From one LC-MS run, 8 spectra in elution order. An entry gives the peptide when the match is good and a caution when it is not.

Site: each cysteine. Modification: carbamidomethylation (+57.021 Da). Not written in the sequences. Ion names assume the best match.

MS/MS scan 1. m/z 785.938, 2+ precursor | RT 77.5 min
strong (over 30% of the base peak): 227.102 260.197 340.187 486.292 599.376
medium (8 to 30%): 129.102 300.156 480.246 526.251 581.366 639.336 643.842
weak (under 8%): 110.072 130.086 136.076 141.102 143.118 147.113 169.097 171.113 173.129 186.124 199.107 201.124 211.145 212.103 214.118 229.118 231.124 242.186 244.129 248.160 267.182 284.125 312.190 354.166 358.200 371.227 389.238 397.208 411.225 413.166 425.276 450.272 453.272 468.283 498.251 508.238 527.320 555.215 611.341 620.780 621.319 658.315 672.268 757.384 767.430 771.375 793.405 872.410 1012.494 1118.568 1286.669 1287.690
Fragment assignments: 147.113 (y(1) +K) | 1286.669 (y(11)) | 643.842 (y(11)++) | 171.113 (b(2) +GL) | 129.102 (y(1)-H2O) | 130.086 (y(1)-NH3) | 143.118 (a(2))
ID: GLIPAMQDEVIKQK at M+1
How sure: very low
Lower-ranked matches: DIEARQKIDIELK [very low]
More than one peptide fits the precursor and some of the fragments.

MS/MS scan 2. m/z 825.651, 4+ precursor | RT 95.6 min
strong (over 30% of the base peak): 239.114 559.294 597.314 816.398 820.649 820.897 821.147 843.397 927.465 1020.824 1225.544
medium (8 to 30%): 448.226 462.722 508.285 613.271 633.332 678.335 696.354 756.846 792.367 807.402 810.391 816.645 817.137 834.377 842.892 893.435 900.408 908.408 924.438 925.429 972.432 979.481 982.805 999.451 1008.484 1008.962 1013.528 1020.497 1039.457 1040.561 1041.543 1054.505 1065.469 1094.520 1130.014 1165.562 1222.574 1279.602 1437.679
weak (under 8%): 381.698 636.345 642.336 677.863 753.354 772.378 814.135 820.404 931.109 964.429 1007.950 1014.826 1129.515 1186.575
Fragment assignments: 559.294 (y(6)) | 696.354 (y(7) +H) | 810.391 (y(8) +N) | 924.438 (y(9) +N) | 462.722 (y(9)++) | 1039.457 (y(10) +D) | 1225.544 (y(11) +W) | 613.271 (y(11)++) | 756.846 (y(14)++ +SSI) | 792.367 (y(15)++ +A) | 842.892 (y(16)++ +T) | 908.408 (y(17)++ +M) | 972.432 (y(18)++ +Q) | 1007.950 (y(19)++ +A) | 1065.469 (y(20)++ +D) | 1129.515 (y(21)++ +K) | 753.354 (y(21)+++) | 982.805 (y(28)+++) | 1020.497 (y(29)+++ +L) | 239.114 (b(2) +HT) | 508.285 (b(5) +LGV) | 636.345 (b(6) +Q) | 927.465 (b(9) +SGF) | 1040.561 (b(10) +I) | 642.336 (b(12)++ +KD) | 677.863 (b(13)++ +A) | 807.402 (b(15)++ +QM) | 893.435 (b(17)++ +TA) | 834.377 (y(16)-NH3++) | 999.451 (y(19)-NH3++) | 1279.602 (y(24)-NH3++) | 381.698 (b(8)-H2O++) | 633.332 (b(12)-H2O++) | 820.649 (prec-H2O++++) | 820.897 (prec-NH3++++) | 821.147 (prec-NH3++++ isotope) | 843.397 (y(16)++ isotope) | 1020.824 (y(29)+++ isotope) | 1130.014 (y(21)++ isotope)
ID: HTLGVQSGFIKDAQMTASSIWDNNHGAANAR at M+2
How sure: high
Modified residues: none; Chemical formula: C140H217N45O46S; Calculated mass: 3296.5745 Da; Explained intensity: 72%; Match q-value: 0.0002

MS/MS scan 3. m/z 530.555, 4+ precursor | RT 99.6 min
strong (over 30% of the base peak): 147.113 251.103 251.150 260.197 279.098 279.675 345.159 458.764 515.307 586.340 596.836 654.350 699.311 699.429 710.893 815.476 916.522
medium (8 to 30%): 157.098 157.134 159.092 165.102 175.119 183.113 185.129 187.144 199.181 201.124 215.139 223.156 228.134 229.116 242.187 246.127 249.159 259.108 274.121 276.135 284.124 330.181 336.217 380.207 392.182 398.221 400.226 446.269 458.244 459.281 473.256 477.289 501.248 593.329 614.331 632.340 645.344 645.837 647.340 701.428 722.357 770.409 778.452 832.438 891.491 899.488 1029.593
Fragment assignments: 147.113 (y(1) +K) | 260.197 (y(2) +L) | 701.428 (y(6)) | 815.476 (y(7) +N) | 916.522 (y(8) +T) | 458.764 (y(8)++) | 1029.593 (y(9) +L) | 596.836 (y(10)++ +Y) | 654.350 (y(11)++ +D) | 710.893 (y(12)++ +L) | 242.187 (b(2) +VK(me)) | 586.340 (b(5) +CLA) | 699.429 (b(6) +L) | 899.488 (y(8)-NH3) | 645.344 (y(11)-H2O++) | 645.837 (y(11)-NH3++) | 157.134 (internal LA-CO) | 185.129 (internal LA) | 187.144 (internal LT-CO) | 201.124 (internal LD-CO) | 215.139 (internal LT) | 229.116 (internal LD) | 246.127 (internal CL-CO) | 251.103 (internal DY-CO) | 274.121 (internal CL) | 279.098 (internal DY) | 345.159 (internal CLA) | 392.182 (internal LDY) | 458.244 (internal CLAL)
ID: VK(me)CLALLDYLTNNKAQLK
How sure: fairly high
Modified residues: methylation on K2; Chemical formula: C95H163N25O27S; Calculated mass: 2118.1871 Da; Explained intensity: 60%; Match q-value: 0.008; Source protein: Vitellogenin (NEMVEDRAFT_v1g205229, A7S177)

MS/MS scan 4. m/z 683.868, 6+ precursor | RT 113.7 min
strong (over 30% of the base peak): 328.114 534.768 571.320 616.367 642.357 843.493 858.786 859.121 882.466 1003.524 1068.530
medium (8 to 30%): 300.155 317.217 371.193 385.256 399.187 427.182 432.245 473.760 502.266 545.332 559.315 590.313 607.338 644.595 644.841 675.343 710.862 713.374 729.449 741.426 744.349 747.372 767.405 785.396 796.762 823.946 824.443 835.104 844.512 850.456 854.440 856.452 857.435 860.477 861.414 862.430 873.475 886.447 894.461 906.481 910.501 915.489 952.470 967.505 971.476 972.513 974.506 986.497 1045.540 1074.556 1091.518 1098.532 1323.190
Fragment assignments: 385.256 (y(3) +LPR) | 571.320 (y(5) +GE) | 642.357 (y(6) +A) | 741.426 (y(7) +V) | 856.452 (y(8) +D) | 971.476 (y(9) +D) | 1068.530 (y(10) +P) | 534.768 (y(10)++) | 854.440 (y(17)++) | 713.374 (b(6)) | 675.343 (b(12)++) | 710.862 (b(13)++ +A) | 767.405 (b(14)++ +L) | 823.946 (b(15)++ +L) | 873.475 (b(16)++ +V) | 796.762 (b(22)+++) | 835.104 (b(23)+++ +D) | 858.786 (b(24)+++ +A) | 1323.190 (b(25)++ +A) | 882.466 (b(25)+++) | 915.489 (b(26)+++ +V) | 300.155 (internal IAD) | 328.114 (internal PDD) | 371.193 (internal IADA) | 427.182 (internal PDDV) | 824.443 (b(15)++ isotope) | 859.121 (b(24)+++ isotope)
ID: YKGHQVPPAELEALLVSHPHIADAAVIGIPDDVAGELPR at M+3
How sure: fairly high
Modified residues: none; Chemical formula: C185H292N50O55; Calculated mass: 4094.1589 Da; Explained intensity: 54%; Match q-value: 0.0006; Source protein: Luciferin 4-monooxygenase (NEMVEDRAFT_v1g114506, A7SDT0)

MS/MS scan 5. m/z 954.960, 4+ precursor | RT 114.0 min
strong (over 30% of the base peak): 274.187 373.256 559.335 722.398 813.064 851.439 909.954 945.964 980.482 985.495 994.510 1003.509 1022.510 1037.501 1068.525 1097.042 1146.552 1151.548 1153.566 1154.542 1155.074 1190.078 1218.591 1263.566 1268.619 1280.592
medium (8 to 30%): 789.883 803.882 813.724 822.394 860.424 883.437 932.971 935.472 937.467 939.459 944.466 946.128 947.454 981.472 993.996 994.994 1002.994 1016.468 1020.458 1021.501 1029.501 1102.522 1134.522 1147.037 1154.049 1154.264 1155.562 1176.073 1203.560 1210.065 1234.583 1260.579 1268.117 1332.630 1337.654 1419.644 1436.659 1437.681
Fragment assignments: 274.187 (y(2) +VR) | 373.256 (y(3) +V) | 559.335 (y(4) +W) | 722.398 (y(5) +Y) | 851.439 (y(6) +E) | 980.482 (y(7) +E) | 1037.501 (y(8) +G) | 1151.548 (y(9) +N) | 1280.592 (y(10) +E) | 1436.659 (y(12) +GV) | 1016.468 (b(9)) | 803.882 (b(14)++) | 860.424 (b(15)++ +I) | 909.954 (b(16)++ +V) | 1002.994 (b(18)++ +SV) | 1068.525 (b(19)++ +M) | 1097.042 (b(20)++ +G) | 1190.078 (b(21)++ +W) | 1218.591 (b(22)++ +G) | 1268.117 (b(23)++ +V) | 1332.630 (b(24)++ +E) | 1134.522 (y(9)-NH3) | 1263.566 (y(10)-NH3) | 1419.644 (y(12)-NH3) | 1337.654 (b(12)-H2O) | 944.466 (b(17)-H2O++) | 993.996 (b(18)-H2O++) | 994.510 (b(18)-NH3++) | 1210.065 (b(22)-NH3++) | 1268.619 (b(23)++ isotope)
ID: GVYKEHNTSPEINHIVSVMGWGVENGEEYWVVR at M+2
How sure: high
Modified residues: none; Chemical formula: C171H252N46O52S; Calculated mass: 3813.8209 Da; Explained intensity: 60%; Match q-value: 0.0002; Source protein: cathepsin X (NEMVEDRAFT_v1g117697, A7SGN5)

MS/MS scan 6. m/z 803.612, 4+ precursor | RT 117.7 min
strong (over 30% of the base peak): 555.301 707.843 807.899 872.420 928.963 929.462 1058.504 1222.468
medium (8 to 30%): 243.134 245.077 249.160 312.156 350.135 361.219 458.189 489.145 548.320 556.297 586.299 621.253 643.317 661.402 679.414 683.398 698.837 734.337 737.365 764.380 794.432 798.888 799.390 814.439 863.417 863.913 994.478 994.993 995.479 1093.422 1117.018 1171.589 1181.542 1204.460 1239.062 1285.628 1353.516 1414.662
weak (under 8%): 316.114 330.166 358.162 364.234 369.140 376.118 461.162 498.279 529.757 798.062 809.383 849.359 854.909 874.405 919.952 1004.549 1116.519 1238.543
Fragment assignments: 361.219 (y(3) +SVR) | 498.279 (y(4) +H) | 555.301 (y(5) +G) | 683.398 (y(6) +K) | 814.439 (y(7) +M) | 929.462 (y(8) +D) | 1058.504 (y(9) +E) | 529.757 (y(9)++) | 1171.589 (y(10) +L) | 586.299 (y(10)++) | 1285.628 (y(11) +N) | 643.317 (y(11)++) | 1414.662 (y(12) +E) | 707.843 (y(12)++) | 764.380 (y(13)++ +I) | 807.899 (y(14)++ +S) | 872.420 (y(15)++ +E) | 928.963 (y(16)++ +I) | 994.478 (y(17)++ +M) | 1116.519 (y(19)++ +DE) | 1238.543 (y(21)++ +DE) | 458.189 (b(5)) | 621.253 (b(6) +Y) | 734.337 (b(7) +L) | 849.359 (b(8) +D) | 1093.422 (b(10) +ED) | 1222.468 (b(11) +E) | 1353.516 (b(12) +M) | 698.837 (y(12)-H2O++) | 798.888 (y(14)-H2O++) | 799.390 (y(14)-NH3++) | 863.417 (y(15)-H2O++) | 863.913 (y(15)-NH3++) | 919.952 (y(16)-H2O++) | 1204.460 (b(11)-H2O) | 243.134 (internal IE) | 245.077 (internal DE) | 312.156 (internal IES-H2O) | 316.114 (internal EGE) | 330.166 (internal IES) | 350.135 (internal GEY) | 358.162 (internal LDE) | 376.118 (internal DEM) | 489.145 (internal DEDE) | 1117.018 (y(19)++ isotope)
ID: AAEGEYLDEDEMIESIENLEDMKGHSVR at M+2
How sure: high
Modified residues: none; Chemical formula: C133H209N35O53S2; Calculated mass: 3208.4176 Da; Explained intensity: 83%; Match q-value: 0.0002; Source protein: DNA replication licensing factor MCM2 (NEMVEDRAFT_v1g191344, A7SMI2)

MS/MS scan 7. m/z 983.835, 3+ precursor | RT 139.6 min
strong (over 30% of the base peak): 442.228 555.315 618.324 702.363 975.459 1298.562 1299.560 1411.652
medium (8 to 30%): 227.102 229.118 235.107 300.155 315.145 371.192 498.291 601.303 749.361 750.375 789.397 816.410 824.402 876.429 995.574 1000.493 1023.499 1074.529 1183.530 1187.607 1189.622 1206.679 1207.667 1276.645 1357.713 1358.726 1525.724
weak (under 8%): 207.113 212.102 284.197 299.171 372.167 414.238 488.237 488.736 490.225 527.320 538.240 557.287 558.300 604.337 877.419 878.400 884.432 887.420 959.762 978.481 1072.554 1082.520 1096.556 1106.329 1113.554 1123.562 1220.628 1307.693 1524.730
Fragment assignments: 618.324 (y(5)) | 749.361 (y(6) +M) | 878.400 (y(7) +E) | 975.459 (y(8) +P) | 488.237 (y(8)++) | 1074.529 (y(9) +V) | 1187.607 (y(10) +I) | 1357.713 (y(12) +GL) | 557.287 (b(5)) | 887.420 (b(8) +ESN) | 1000.493 (b(9) +I) | 1276.645 (b(11) +LY) | 824.402 (b(14)++ +WQG) | 601.303 (y(5)-NH3) | 1096.556 (b(10)-NH3) | 284.197 (internal GLI) | 299.171 (internal QGL) | 372.167 (internal WQG) | 488.736 (y(8)++ isotope) | 1358.726 (y(12) isotope)
ID: DVKVDESNILYWQGLIVPEMPPYNK at M+2
How sure: high
Modified residues: none; Chemical formula: C136H207N31O40S; Calculated mass: 2946.4837 Da; Explained intensity: 38%; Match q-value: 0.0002; Source protein: E2 ubiquitin-conjugating enzyme (NEMVEDRAFT_v1g235862, A7SRR4)

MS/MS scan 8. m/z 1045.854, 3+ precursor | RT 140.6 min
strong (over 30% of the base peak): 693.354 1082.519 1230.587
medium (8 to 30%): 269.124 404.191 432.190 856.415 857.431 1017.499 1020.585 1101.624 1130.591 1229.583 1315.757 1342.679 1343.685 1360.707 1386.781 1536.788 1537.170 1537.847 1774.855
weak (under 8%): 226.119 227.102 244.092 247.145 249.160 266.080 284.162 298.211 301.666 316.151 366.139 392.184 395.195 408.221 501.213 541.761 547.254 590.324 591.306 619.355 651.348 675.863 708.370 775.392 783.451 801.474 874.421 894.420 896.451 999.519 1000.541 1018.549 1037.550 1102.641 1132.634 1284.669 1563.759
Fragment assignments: 693.354 (y(6)) | 856.415 (y(7) +Y) | 1082.519 (y(9) +PE) | 541.761 (y(9)++) | 1229.583 (y(10) +F) | 1342.679 (y(11) +L) | 1018.549 (b(10)) | 1360.707 (b(13) +QDV) | 1000.541 (b(10)-H2O) | 1343.685 (b(13)-NH3) | 1774.855 (b(17)-NH3) | 227.102 (internal PE) | 244.092 (internal QD) | 269.124 (internal PNG) | 432.190 (internal PNGY) | 547.254 (internal PSSFQ) | 1230.587 (y(10) isotope)
ID: QTVTISGLFAQDVPNGYLFPEYPSSFQK at M+2
How sure: low
Lower-ranked matches: QTVTISGLFAQDVPN(deam)GYLFPEYPSSFQK at M+1 [very low]
A deamidated peptide is hard to tell from a heavier isotope of the unmodified one.
Source protein: ATP-grasp domain-containing protein (NEMVEDRAFT_v1g237361, A7SLX8)

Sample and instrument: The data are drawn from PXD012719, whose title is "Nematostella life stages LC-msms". Source organism: Nematostella vectensis. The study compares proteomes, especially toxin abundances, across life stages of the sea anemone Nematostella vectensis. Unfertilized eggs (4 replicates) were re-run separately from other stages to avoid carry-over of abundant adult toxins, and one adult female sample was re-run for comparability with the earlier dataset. The proteins underwent trypsin digestion. Spectra were acquired by HCD fragmentation; the instrument was Q Exactive.